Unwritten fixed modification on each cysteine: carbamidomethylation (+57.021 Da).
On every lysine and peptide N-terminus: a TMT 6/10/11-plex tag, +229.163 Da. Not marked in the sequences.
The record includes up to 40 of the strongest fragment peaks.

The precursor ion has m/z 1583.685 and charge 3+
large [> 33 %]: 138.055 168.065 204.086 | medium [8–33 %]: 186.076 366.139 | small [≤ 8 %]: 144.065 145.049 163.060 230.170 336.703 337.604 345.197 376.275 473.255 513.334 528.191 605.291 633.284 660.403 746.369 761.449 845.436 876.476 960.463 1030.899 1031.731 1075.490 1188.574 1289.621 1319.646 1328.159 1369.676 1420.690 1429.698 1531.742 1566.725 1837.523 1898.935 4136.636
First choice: DQCIVDDITYNVNDTFHK plus an N-glycan near 2093 Da; its composition is open, taking the precursor as the M+1 isotope peak
Chance of being right: 90%
Observed mass: 4748.033 Da
Assignments:
138.055  oxonium HexNAc fragment
144.065  oxonium HexNAc fragment
168.065  oxonium HexNAc-2H2O
186.076  oxonium HexNAc-H2O
204.086  oxonium HexNAc
230.170  whole tag
345.197  b1
366.139  oxonium HexHexNAc
376.275  y1
473.255  b2
513.334  y2
528.191  oxonium Hex2HexNAc
605.291  a3
633.284  b3
660.403  y3
746.369  b4
761.449  y4
845.436  b5
876.476  y5
960.463  b6
1075.490  b7
1188.574  b8
1289.621  b9
1328.159  Y0++
1429.698  Y1++
1566.725  b11

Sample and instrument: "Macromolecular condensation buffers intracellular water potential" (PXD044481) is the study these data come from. The sample comes from Mus musculus. Conditions of this sample: material: primary lung fibroblasts; tmt channels: control, hypoosmotic, hyperosmotic, low temperature, high temperature (duplicates) mixed in one run. Proteins were cut into peptides with trypsin. Instrument used: Q Exactive. Fragmentation used: HCD.